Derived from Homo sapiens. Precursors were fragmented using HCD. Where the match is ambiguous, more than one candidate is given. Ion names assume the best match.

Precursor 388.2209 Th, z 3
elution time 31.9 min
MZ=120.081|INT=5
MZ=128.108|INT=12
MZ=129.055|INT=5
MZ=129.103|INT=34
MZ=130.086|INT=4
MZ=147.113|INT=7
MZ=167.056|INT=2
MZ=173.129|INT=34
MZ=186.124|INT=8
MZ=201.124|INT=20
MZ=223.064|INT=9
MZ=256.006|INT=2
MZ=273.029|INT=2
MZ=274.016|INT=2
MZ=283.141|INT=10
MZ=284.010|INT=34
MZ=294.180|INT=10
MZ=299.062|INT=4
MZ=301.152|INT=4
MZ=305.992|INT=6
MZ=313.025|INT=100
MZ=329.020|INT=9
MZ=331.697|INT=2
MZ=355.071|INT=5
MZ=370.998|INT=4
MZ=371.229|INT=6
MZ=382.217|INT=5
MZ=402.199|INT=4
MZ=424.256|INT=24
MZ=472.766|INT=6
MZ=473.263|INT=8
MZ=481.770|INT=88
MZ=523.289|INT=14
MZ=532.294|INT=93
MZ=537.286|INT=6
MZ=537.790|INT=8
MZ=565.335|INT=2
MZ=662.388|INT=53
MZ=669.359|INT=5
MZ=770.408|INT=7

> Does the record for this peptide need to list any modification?
Yes, record deamidation on N3.

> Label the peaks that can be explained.
| m/z | ion |
|---|---|
| 147.113 | y1 +K |
| 294.180 | y2 +F |
| 565.335 | y5 +SAI |
| 662.388 | y6 +P |
| 331.697 | y6++ |
| 424.256 | y8++ +GK |
| 481.770 | y9++ +N[+0.9840] |
| 532.294 | y10++ +T |
| 201.124 | b2 +VT |
| 129.103 | y1-H2O |
| 130.086 | y1-NH3 |
| 472.766 | y9-H2O++ |
| 523.289 | y10-H2O++ |
| 173.129 | a2 |
| 382.217 | precursor-H2O+++ |
| 186.124 | internal GK |
| 301.152 | internal N[+0.9840]GK |
| 402.199 | internal TN[+0.9840]GK |
| 120.081 | immonium F |

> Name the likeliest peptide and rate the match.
{"VTN[+0.9840]GKPSAIFK": "99%"}